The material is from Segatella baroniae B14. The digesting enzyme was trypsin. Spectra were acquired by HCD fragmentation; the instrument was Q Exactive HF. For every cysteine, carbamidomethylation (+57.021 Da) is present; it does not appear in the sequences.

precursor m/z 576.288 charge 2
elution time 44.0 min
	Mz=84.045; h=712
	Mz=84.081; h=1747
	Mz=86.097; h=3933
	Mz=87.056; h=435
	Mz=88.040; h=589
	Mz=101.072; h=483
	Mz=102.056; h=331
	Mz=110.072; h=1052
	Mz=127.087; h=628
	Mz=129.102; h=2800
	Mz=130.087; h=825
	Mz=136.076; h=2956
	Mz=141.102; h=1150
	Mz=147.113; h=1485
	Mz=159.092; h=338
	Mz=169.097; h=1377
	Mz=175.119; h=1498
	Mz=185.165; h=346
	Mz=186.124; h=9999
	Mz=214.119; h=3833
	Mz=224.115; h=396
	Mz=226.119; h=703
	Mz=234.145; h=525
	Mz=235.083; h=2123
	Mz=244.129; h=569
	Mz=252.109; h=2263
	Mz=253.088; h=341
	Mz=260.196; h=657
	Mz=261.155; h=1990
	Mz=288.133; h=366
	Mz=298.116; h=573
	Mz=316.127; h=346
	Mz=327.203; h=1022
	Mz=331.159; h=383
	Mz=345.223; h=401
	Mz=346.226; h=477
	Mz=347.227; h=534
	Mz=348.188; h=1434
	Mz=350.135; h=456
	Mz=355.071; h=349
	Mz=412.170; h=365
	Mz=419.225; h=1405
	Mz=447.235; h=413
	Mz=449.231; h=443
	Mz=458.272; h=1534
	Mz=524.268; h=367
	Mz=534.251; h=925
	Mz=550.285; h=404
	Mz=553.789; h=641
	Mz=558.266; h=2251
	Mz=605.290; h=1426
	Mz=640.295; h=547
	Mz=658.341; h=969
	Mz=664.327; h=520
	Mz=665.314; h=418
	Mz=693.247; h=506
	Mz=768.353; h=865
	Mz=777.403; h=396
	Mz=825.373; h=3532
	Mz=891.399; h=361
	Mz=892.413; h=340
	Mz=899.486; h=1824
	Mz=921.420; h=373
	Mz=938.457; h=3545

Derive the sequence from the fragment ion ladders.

For the precursor at m/z 576.288 in charge state 2+, the neutral mass is 1150.561 Da.

y ladder as read from the C-terminus, with water plus a proton (19.018) as the base:
y1 147.113: +128.095 = K
y2 234.145: +87.032 = S
y3 348.188: +114.043 = N
y4 419.225: +71.037 = A
y5 534.251: +115.026 = D
y6 605.290: +71.039 = A
y7 768.353: +163.063 = Y
y8 825.373: +57.020 = G
y9 938.457: +113.084 = L/I
Gap between the last y ion and the whole peptide (MH+): 213.11 = possibly G + R, or N + V (order not shown)

Starting from a proton (1.007), the b series reads from the N-terminus:
b2 214.119: +213.112 = possibly G + R, or N + V (order not shown)
b3 327.203: +113.084 = L/I

Reading, N- to C-terminus: [213.112 Da]LGYADANSK (unresolved stretches are given as masses). Each L may be isoleucine.

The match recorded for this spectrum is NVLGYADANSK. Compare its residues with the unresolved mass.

213.112: NV, 213.111 by calculation
The peptide's calculated mass is 1150.562 Da.

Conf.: firm
Matched peaks:
186.124 a2
86.097 immonium L/I
214.119 b2
938.457 y9
825.373 y8
136.076 immonium Y
129.102 y1-H2O
84.081 immonium K-NH3
147.113 y1
348.188 y3
605.290 y6
419.225 y4
327.203 b3
534.251 y5
768.353 y7
130.087 y1-NH3
88.040 immonium D
234.145 y2
350.135 int. YAD
87.056 a1
331.159 y3-NH3